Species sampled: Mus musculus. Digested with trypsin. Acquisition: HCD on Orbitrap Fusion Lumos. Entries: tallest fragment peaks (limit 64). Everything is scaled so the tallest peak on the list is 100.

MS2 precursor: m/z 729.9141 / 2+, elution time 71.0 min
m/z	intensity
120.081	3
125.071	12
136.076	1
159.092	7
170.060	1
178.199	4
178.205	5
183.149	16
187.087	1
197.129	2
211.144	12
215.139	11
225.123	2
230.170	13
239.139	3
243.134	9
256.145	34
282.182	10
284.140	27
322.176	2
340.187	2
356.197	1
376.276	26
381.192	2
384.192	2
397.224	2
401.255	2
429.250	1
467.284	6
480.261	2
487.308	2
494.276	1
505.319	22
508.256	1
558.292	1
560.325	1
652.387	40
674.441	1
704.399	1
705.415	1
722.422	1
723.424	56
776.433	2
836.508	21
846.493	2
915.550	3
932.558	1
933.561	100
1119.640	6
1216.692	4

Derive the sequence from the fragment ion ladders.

The uncharged mass of the precursor at m/z 729.9141 (2+) is 1457.814 Da.

In the y series, reading runs from the C-terminus and begins at water plus a proton (19.018):
y1 376.276: +357.258 = K(+229.16)
y2 505.319: +129.043 = E
y3 652.387: +147.068 = F
y4 723.424: +71.037 = A
y5 836.508: +113.084 = L/I
y6 933.561: +97.053 = P
y7 1119.640: +186.079 = W
y8 1216.692: +97.052 = P
Taking the last y ion from MH+ leaves 242.13 = a mass that would fit E + L/I

Stepping through the b ions from the N-terminus, beginning from a proton (1.007):
b2 243.134: +242.127 = a mass that would fit E + L/I
b3 340.187: +97.053 = P

Putting the steps together: {242.127}PWPLAFEK[+229.1629]. This is not a full sequence. L stands for leucine or isoleucine, which have the same mass.

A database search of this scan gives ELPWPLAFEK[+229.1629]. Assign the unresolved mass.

Gap 242.127 -> EL (242.127)
Its calculated mass is 1457.812 Da, and the precursor gives 1457.814.

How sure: 99%
Peak identities: 120.08 is imm F, 159.09 is imm W, 183.15 is LP-CO internal, 211.14 is LP internal, 215.14 is a2, 225.12 is b2-H2O, 230.17 is intact tag, 243.13 is b2, 256.15 is PW-CO internal, 282.18 is PLA internal, 284.14 is PW internal, 322.18 is b3-H2O, 340.19 is b3, 376.28 is y1, 381.19 is PWP internal, 397.22 is LPW internal, 429.25 is PLAF internal, 467.28 is y6^2, 487.31 is y2-H2O, 494.28 is LPWP internal, 505.32 is y2, 508.26 is b4-H2O, 558.29 is PLAFE internal, 560.33 is y7^2, 652.39 is y3, 705.42 is y4-H2O, 723.42 is y4, 836.51 is y5, 915.55 is y6-H2O, 933.56 is y6, 1119.64 is y7, 1216.69 is y8